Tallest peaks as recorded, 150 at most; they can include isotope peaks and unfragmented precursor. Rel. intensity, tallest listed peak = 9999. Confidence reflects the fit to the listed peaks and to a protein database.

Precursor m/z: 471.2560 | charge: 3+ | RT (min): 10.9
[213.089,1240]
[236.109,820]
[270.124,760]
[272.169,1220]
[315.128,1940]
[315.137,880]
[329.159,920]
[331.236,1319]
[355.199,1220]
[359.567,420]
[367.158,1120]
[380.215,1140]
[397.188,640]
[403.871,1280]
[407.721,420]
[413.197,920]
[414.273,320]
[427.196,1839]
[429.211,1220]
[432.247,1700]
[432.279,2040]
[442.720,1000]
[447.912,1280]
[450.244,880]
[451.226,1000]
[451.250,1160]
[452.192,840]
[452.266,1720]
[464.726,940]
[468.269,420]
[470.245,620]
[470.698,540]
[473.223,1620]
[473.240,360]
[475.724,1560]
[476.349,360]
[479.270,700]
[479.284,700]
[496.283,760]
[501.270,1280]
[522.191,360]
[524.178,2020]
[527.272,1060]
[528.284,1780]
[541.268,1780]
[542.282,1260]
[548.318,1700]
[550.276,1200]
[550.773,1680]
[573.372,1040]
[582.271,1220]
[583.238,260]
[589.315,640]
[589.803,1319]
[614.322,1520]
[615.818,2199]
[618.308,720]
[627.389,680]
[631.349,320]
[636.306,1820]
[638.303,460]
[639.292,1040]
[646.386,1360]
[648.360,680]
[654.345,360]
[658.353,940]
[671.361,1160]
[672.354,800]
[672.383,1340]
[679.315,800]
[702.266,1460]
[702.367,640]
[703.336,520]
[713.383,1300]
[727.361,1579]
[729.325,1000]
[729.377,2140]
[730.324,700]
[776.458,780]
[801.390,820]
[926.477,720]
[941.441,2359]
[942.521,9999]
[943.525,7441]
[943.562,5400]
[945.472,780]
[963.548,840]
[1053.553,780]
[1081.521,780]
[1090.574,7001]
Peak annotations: y11 at 1090.574 | y4 at 432.279 | b7 at 636.306 | b11++ at 541.268 | y12++ at 614.322 | y3 at 331.236 | y7-NH3++ at 380.215 | b5 at 450.244 | y7 at 776.458 | y9-NH3 at 945.472 | b11 at 1081.521 | b7-H2O at 618.308 | y6 at 648.360 | y9-NH3++ at 473.240 | y4-H2O at 414.273
Proposed sequence: ALHGAGEKTDTLAK
P(correct): 0.99
Other contenders: none
Modified residues: none; Elemental formula: C60H102N18O21; Calculated monoisotopic mass: 1410.7467 Da; Mass error: -0.4 ppm; Protein's organism: Caulobacter vibrioides; Stretches of unproven order: A1-L2, G4-A5, G6-E7, T9-D10, L12-K14

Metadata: organism=Caulobacter vibrioides NA1000. The sample: strain: NA1000; medium: PYE. Digested with trypsin. The experiment used timsTOF Pro as its mass spectrometer.